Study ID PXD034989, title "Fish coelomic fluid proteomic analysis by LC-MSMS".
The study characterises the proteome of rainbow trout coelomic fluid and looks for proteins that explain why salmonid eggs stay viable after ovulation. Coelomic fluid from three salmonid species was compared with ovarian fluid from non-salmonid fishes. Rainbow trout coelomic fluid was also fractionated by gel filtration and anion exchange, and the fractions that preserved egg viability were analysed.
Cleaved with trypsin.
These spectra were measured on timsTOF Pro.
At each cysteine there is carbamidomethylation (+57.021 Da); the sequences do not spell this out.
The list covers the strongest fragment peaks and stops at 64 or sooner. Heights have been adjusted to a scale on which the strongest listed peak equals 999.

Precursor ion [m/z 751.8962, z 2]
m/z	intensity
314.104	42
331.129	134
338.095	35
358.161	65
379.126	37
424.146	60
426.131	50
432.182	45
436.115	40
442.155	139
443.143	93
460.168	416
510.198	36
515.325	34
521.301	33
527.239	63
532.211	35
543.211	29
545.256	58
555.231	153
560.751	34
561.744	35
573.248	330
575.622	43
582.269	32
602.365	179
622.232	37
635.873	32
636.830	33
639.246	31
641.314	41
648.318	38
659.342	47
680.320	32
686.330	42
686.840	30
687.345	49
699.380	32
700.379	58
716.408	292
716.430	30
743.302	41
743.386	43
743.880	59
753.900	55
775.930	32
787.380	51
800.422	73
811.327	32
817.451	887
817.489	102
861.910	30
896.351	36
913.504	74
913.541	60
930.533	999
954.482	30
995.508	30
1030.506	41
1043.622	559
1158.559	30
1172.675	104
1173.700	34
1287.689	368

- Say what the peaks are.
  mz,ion
515.325,y4
602.365,y5 +S
716.408,y6 +N
817.451,y7 +T
930.533,y8 +I
1043.622,y9 +I
1172.675,y10 +E
1287.689,y11 +D
331.129,b3 +SQD
460.168,b4 +E
573.248,b5 +I
686.330,b6 +I
787.380,b7 +T
699.380,y6-NH3
800.422,y7-NH3
913.504,y8-NH3
314.104,b3-NH3
442.155,b4-H2O
443.143,b4-NH3
555.231,b5-H2O
545.256,a5
743.386,precursor-NH3 2+
358.161,int(DEI)

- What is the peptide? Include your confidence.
  1. SQDEIITNSQVLR - almost certain

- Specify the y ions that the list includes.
  y4, y5, y6, y7, y8, y9, y10 and y11.

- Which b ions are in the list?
  b3, b4, b5, b6 and b7.

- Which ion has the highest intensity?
  The annotation at m/z 930.533 is y8, which stands for the last 8 residues (ITNSQVLR), charge 1+.